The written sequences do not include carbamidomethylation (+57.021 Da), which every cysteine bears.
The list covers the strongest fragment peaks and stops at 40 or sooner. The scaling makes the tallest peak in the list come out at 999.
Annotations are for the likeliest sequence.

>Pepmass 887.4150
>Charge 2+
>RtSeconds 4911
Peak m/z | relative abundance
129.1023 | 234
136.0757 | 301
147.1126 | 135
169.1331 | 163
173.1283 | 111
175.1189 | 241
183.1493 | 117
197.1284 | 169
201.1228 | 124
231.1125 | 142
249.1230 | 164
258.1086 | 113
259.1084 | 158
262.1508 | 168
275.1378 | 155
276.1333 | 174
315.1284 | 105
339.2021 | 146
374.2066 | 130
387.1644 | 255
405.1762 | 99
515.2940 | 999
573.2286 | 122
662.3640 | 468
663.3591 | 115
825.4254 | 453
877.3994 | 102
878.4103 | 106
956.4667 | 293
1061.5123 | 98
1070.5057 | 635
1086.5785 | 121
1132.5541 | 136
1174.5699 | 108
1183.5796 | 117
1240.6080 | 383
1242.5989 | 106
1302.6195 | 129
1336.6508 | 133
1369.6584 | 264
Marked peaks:
175.1189	y_1
262.1508	y_2
515.2940	y_5
662.3640	y_6
825.4254	y_7
956.4667	y_8
1070.5057	y_9
1240.6080	y_11
1369.6584	y_12
405.1762	b_3
259.1084	b_2-H2O
387.1644	b_3-H2O
573.2286	b_5-H2O
249.1230	a_2
878.4103	prec-H2O 2+
258.1086	internal QE
276.1333	internal FQ
315.1284	internal QEG
136.0757	imm Y
Potential peptides:
- EFQEGLNMYFPGVSR - confident
Modifications: none | Theoretical neutral mass: 1772.8192 Da | Backbone bonds with an ion: 9 of 14 | Organism: Mus musculus | Precursor neutral mass: 1772.815 Da

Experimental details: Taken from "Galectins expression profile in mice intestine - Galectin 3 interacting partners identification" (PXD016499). Origin (species): Mus musculus. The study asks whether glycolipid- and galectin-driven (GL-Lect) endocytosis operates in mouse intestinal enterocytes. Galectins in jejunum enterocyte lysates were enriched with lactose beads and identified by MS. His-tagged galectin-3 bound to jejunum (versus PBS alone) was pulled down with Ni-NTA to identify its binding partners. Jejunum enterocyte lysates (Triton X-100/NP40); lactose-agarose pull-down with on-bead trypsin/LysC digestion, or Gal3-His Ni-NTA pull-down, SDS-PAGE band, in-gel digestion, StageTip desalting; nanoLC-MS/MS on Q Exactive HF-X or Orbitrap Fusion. Conditions of this sample: strain: C57BL/6; material: jejunum enterocytes. Proteins were subjected to digestion with trypsin. The data were collected using HCD fragmentation.